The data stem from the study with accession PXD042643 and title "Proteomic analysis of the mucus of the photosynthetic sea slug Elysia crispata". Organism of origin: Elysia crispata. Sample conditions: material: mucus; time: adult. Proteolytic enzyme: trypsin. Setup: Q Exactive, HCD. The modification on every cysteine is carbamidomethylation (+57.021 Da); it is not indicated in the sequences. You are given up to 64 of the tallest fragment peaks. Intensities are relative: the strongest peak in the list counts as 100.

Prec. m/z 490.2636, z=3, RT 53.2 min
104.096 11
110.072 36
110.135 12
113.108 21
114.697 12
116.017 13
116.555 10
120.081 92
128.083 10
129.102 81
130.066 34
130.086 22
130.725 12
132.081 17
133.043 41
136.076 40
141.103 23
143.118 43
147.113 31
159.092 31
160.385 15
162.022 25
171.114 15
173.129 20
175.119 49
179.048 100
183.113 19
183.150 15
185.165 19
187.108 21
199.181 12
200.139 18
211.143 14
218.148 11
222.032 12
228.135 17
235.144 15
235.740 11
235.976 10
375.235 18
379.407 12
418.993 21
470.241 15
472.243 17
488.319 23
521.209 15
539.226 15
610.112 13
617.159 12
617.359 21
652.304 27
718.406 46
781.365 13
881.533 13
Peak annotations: 175.119 -> y1; 718.406 -> y6; 110.072 -> H immonium; 652.304 -> b6; 488.319 -> y4; 617.359 -> y5; 375.235 -> y3; 539.226 -> b5; 521.209 -> b5-H2O
Possible peptides: {"EGHTNIVTELLSR": "99%"}
PTMs: none
Formula: C62H105N19O22
Protein's organism: Elysia crispata
Precursor neutral mass: 1467.769 Da
Order taken from the database: E1-N5, L11-S12